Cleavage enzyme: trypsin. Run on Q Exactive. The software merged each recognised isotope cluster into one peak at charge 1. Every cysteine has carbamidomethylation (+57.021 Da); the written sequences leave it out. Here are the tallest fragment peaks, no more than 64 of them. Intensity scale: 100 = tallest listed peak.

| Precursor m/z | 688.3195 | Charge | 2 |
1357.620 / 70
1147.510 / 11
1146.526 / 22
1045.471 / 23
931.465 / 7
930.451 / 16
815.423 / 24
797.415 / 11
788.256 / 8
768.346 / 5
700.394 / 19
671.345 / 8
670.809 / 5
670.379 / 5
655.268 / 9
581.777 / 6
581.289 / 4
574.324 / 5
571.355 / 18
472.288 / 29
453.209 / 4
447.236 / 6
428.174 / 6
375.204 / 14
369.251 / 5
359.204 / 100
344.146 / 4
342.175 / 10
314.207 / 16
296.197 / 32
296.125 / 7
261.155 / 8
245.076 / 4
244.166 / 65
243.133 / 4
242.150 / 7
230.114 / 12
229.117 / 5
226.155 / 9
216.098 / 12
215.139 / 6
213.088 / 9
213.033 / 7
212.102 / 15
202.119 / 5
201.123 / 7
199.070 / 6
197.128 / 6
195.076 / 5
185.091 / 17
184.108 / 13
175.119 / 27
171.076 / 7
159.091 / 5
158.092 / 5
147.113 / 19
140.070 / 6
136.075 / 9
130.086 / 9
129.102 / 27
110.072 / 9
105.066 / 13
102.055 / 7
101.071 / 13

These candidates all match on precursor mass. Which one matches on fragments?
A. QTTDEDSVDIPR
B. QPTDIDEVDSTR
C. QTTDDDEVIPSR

Select C (QTTDDDEVIPSR). b and y ions matched to peaks: 5 for A, 1 for B and 10 for C.

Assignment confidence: 99%
Peak assignments:
m/z 175.119: y1
m/z 359.204: y3
m/z 472.288: y4
m/z 571.355: y5
m/z 700.394: y6
m/z 815.423: y7
m/z 930.451: y8
m/z 1045.471: y9
m/z 1146.526: y10
m/z 230.114: b2
m/z 158.092: y1-NH3
m/z 342.175: y3-NH3
m/z 797.415: y7-H2O
m/z 212.102: b2-H2O
m/z 213.088: b2-NH3
m/z 428.174: b4-H2O
m/z 788.256: b7-NH3
m/z 101.071: a1
m/z 202.119: a2
m/z 185.091: internal-PS
m/z 201.123: internal-EV-CO
m/z 229.117: internal-EV
m/z 245.076: internal-DE
m/z 344.146: internal-DEV
m/z 102.055: immonium E